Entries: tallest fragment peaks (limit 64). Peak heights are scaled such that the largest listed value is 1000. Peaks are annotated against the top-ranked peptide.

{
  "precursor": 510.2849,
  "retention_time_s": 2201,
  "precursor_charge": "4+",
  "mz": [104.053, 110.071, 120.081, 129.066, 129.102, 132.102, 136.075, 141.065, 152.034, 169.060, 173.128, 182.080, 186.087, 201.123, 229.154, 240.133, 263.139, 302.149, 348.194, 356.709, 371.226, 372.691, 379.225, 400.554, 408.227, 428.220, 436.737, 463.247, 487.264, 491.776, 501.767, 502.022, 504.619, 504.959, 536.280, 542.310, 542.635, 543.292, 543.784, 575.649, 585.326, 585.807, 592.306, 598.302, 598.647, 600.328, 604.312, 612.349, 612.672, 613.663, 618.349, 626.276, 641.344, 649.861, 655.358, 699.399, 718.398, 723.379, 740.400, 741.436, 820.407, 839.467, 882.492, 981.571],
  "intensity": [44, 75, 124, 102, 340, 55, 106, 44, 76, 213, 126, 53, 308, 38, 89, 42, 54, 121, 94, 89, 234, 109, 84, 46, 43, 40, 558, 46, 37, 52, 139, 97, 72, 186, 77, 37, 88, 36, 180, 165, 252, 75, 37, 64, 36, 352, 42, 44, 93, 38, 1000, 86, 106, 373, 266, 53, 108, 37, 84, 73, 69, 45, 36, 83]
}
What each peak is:
379.23,y7^2
436.74,y8^2 +D
543.78,y10^2 +VD
600.33,y11^2 +I
400.55,y11^3
649.86,y12^2 +V
699.40,y13^2 +V
542.31,y15^3 +RA
585.33,y16^3 +E
618.35,y17^3 +V
186.09,b2 +GQ
740.40,b7
839.47,b8 +V
129.10,y1-H2O
428.22,y8-NH3^2
169.06,b2-NH3
723.38,b7-NH3
Rank 1: GQVERAVVIVDDRGRPSGK (prob. 99%)
Mods: none
Calculated monoisotopic mass: 2037.1079 Da
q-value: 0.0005
Protein: Non-POU domain-containing octamer-binding protein (NONO, Q15233)
Position in protein: 172-190
Protein's organism: Homo sapiens
Measured neutral mass: 2037.110 Da
Specificity: one end was not made by the enzyme
Order not shown by the fragments: G1-Q2, R5-A6, V10-D11, R13-K19

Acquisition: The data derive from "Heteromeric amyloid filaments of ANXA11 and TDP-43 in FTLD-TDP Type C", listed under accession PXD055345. This sample is of Homo sapiens origin. Recorded for this sample: material: prefrontal cortex, sarkosyl-insoluble filament extract; clinical group: FTLD-TDP type C; extract: sarkosyl-insoluble, chymotrypsin digest; fraction: 3. Protease used: chymotrypsin. The measurements used Q Exactive Plus as the mass spectrometer and HCD for fragmentation.